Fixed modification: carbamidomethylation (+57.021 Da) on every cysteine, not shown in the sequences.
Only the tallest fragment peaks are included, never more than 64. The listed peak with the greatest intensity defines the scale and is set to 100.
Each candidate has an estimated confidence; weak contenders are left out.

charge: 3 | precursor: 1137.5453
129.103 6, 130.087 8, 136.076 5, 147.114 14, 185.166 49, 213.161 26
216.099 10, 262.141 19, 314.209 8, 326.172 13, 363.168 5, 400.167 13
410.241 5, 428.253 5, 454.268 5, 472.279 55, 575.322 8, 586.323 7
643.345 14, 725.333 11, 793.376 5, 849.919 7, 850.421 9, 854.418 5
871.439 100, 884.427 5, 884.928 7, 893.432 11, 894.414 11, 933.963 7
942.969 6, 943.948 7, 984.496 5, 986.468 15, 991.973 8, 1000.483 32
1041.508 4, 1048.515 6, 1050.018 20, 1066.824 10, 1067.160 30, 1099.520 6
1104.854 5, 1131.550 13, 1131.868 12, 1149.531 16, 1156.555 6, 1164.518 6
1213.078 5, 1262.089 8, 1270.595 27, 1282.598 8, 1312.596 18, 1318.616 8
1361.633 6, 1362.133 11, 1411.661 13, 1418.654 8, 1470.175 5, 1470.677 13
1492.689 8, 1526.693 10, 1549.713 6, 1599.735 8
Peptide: VITNFNSAHDTDRNLSVDVYYDPMGNPLDK
Conf.: near certain
Mods: none
Molecular formula: C148H224N40O51S
Calculated mass: 3409.5885 Da
Share of listed intensity explained: 92%
Protein match: Protein-glutamine gamma-glutamyltransferase E (TGM3, Q08188)
Protein positions: 293-322
Precursor neutral mass: 3409.614 Da
Order not fixed by the main ion series: V1-I2, S7-A8, T11-D12, R13-N14, P23-M24, P27-L28
Ion assignments: 129.103 is y1-H2O+, 130.087 is y1-NH3+, 136.076 is immonium Y, 147.114 is y1+, 185.166 is a2+, 213.161 is b2+, 216.099 is TN internal, 262.141 is y2+, 314.209 is b3+, 326.172 is PLD internal, 363.168 is TNF internal, 400.167 is PMGN internal, 410.241 is b4-H2O+, 428.253 is b4+, 454.268 is y4-H2O+, 472.279 is y4+, 575.322 is b5+, 586.323 is y5+, 643.345 is y6+, 793.376 is b14++, 849.919 is b15++, 850.421 is b15++ isotope, 854.418 is y8-NH3+, 871.439 is y8+, 884.427 is b16-H2O++, 884.928 is b16-NH3++, 893.432 is b16++, 933.963 is b17-H2O++, 942.969 is b17++, 984.496 is b9+, 986.468 is y9+, 991.973 is b18-NH3++, 1000.483 is b18++, 1041.508 is b19-NH3++, 1048.515 is y18++, 1050.018 is b19++, 1066.824 is y28+++, 1067.160 is y28+++ isotope, 1099.520 is b10+, 1131.550 is b20++, 1131.868 is prec-NH3+++, 1149.531 is y10+, 1156.555 is y20++, 1213.078 is b21++, 1262.089 is b22-NH3++, 1270.595 is b22++, 1282.598 is y22++, 1312.596 is y11+, 1361.633 is y24++, 1362.133 is y24++ isotope, 1411.661 is y12+, 1418.654 is y25++, 1470.175 is b26++, 1470.677 is b26++ isotope, 1526.693 is y13+, 1599.735 is y28++

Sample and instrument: The analysed material came from Homo sapiens. The sample: material: saliva; clinical group: healthy. Digestion: trypsin. Fragmentation type: HCD.